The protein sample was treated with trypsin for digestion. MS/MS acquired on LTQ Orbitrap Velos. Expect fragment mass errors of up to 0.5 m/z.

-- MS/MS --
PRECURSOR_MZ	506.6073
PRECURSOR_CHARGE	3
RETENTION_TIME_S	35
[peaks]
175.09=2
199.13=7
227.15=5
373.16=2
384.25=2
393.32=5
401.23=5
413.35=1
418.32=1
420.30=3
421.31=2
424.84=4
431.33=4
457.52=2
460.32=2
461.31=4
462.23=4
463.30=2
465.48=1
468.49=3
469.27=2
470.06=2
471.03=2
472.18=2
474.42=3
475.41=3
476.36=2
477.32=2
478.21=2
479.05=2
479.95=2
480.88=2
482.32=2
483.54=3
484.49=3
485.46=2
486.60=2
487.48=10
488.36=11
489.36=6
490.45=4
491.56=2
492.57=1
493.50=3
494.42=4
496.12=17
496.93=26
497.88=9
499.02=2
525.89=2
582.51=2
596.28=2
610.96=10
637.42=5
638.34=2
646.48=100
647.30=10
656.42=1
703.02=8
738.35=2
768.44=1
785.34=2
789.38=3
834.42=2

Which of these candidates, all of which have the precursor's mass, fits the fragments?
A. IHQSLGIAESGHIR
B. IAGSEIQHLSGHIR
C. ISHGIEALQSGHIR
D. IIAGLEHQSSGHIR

Best fit: D

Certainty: very high
Assignments:
  175.09 y1
  199.13 a2
  227.15 b2
  461.31 y8^2
  468.49 b5
  475.41 b9^2
  482.32 y4
  525.89 y9^2
  610.96 y11^2
  646.48 y12^2
  703.02 y13^2